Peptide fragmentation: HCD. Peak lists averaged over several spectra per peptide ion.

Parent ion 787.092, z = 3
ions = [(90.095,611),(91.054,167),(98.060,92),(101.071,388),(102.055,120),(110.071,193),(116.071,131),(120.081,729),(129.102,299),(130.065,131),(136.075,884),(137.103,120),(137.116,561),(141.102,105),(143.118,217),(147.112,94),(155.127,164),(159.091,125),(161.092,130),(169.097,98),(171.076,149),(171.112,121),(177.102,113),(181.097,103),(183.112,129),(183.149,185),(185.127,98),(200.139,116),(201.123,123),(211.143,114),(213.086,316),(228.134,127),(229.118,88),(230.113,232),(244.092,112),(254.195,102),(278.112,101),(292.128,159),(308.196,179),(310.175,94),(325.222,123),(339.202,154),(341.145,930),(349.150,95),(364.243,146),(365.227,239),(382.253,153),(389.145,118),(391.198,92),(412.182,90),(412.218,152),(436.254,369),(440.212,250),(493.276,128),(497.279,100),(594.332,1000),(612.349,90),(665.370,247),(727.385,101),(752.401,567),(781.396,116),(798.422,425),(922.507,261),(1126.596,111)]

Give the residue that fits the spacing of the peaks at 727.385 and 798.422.
The distance between the peaks is 71.037, which fits the residue mass of alanine (A), 71.037.

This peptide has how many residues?
22 residues in total.

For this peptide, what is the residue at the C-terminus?
Lysine, K.

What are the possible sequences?
LK(+8)EYNAAPPLQGFGISAPDQVK(+8)
Confidence: 99%

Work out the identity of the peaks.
[(101.071, "immonium Q"), (102.055, "immonium E"), (120.081, "immonium F"), (136.075, "immonium Y"), (137.116, "y1-18"), (155.127, "y1"), (254.195, "y2"), (308.196, "internal PPL"), (339.202, "internal PLQ"), (341.145, "internal PDQ"), (349.150, "internal YNA"), (364.243, "y3-18"), (365.227, "y3-17"), (382.253, "y3"), (391.198, "b7-17^2"), (412.182, "internal APDQ"), (436.254, "internal PPLQ"), (440.212, "internal PDQV"), (493.276, "internal PPLQG"), (497.279, "y4"), (594.332, "y5"), (665.370, "y6"), (727.385, "b6"), (752.401, "y7"), (798.422, "b7"), (922.507, "y9"), (1126.596, "y11")]

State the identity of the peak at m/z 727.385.
m/z: 727.385 | Ion: b6 | Description: the first 6 residues (LKEYNA), charge 1+

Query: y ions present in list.
y1, y2, y3, y4, y5, y6, y7, y9 and y11.

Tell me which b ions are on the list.
b6 and b7.

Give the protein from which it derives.
Tryptophan synthase alpha chain (trpA, P0A877), residues 200 to 221.